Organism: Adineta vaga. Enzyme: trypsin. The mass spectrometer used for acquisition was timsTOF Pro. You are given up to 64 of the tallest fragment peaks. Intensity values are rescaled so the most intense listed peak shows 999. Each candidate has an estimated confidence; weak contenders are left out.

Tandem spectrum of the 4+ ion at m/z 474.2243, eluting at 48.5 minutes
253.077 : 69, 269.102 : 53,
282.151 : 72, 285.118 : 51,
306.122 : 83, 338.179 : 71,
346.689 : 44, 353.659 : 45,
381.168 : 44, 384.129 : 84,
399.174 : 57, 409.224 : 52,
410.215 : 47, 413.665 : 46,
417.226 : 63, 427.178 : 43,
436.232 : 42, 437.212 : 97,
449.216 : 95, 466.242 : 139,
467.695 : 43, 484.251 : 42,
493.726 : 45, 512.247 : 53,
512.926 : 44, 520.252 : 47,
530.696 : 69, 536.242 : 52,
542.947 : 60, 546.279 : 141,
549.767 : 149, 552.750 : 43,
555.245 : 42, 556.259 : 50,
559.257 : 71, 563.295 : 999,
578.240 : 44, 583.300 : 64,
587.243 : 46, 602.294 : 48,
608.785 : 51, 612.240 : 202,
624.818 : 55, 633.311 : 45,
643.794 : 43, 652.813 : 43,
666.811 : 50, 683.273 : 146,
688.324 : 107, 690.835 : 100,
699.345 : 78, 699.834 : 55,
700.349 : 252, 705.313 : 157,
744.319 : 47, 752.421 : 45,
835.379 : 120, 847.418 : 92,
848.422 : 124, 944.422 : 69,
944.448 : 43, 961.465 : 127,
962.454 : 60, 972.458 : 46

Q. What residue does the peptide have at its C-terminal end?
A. R, arginine.

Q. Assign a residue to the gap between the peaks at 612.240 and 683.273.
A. The observed gap, 71.033, agrees with the residue mass of alanine (A), 71.037.

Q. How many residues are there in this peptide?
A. Peptide length = 15 residues.

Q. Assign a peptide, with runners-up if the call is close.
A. DIMHDAIHNFHPQYR (0.99)

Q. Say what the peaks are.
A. 282.151 (y_4^2+) | 338.179 (y_2) | 399.174 (internal HNF) | 436.232 (internal AIHN) | 437.212 (internal HDAI) | 449.216 (y_3-17) | 466.242 (y_3) | 512.247 (y_12^3+) | 549.767 (y_8^2+) | 563.295 (y_4) | 612.240 (b_5) | 633.311 (y_10-17^2+) | 683.273 (b_6) | 690.835 (y_11-17^2+) | 699.345 (y_11^2+) | 700.349 (y_5) | 847.418 (y_6) | 944.448 (y_7-17) | 961.465 (y_7)

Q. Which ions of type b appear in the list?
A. b5 and b6.

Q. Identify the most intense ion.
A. At m/z 563.295: y_4, corresponding to the last 4 residues (PQYR), charge 1+.